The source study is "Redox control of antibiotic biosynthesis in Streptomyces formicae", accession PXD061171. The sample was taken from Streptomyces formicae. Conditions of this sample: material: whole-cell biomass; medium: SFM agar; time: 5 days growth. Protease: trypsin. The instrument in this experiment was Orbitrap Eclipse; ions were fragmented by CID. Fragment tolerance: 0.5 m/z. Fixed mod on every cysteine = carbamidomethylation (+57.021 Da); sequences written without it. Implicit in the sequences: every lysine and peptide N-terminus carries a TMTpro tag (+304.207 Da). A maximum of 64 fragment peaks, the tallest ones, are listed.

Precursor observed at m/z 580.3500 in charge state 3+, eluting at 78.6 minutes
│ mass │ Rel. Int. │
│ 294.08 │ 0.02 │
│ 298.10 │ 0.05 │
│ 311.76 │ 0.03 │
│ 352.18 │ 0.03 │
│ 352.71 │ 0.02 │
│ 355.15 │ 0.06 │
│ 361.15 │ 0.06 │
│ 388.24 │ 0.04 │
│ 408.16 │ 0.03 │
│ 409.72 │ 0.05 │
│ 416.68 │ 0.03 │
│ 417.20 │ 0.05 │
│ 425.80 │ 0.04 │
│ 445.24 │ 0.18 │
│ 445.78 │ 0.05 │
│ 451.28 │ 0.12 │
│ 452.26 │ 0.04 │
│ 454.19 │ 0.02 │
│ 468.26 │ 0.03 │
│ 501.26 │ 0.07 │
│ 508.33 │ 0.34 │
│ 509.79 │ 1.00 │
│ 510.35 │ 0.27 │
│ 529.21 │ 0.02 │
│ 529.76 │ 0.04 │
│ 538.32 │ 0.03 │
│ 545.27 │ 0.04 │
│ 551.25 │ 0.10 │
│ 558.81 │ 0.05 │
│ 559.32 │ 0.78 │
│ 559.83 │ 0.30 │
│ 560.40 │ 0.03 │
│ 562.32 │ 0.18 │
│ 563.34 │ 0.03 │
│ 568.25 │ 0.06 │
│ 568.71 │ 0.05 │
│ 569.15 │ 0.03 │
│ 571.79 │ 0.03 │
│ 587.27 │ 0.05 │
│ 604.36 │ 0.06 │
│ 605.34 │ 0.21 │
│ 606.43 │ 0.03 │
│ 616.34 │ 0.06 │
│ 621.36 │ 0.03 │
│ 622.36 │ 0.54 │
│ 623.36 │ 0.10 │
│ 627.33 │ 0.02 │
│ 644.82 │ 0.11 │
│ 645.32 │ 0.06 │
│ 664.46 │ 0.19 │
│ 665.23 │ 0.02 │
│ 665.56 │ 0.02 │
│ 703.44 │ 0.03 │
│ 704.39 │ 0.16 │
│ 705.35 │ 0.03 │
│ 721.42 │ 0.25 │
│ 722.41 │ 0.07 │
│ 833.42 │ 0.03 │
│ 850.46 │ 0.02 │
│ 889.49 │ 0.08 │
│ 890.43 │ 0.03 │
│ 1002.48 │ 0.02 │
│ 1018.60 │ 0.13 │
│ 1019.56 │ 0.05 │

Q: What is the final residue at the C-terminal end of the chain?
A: Lysine [K].

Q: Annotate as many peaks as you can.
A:
  509.79 y7++ or b7++
  559.32 b8++
  622.36 y3
  508.33 y2
  721.42 y4 or b4
  605.34 y3-NH3
  664.46 b3
  445.24 b6++
  704.39 y4-NH3
  1018.60 y7 or b7
  451.28 y1
  644.82 b10++ or y10++
  623.36 y3 isotope
  551.25 b2
  889.49 b6
  604.36 y3-H2O
  616.34 b9++
  409.72 b5++
  425.80 y5++
  538.32 y8++
  890.43 b6 isotope
  705.35 y4-NH3 isotope
  606.43 y3-NH3 isotope
  850.46 y5

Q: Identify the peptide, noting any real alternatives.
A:
* FVLGPAEVNGK: confident, 99%

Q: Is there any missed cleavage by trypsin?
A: It has none.

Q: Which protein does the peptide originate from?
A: Protein translocase subunit SecD (secD, A0A291Q484), residues 265 to 275.

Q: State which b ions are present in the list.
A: b2, b3, b5, b6, b8 and b9.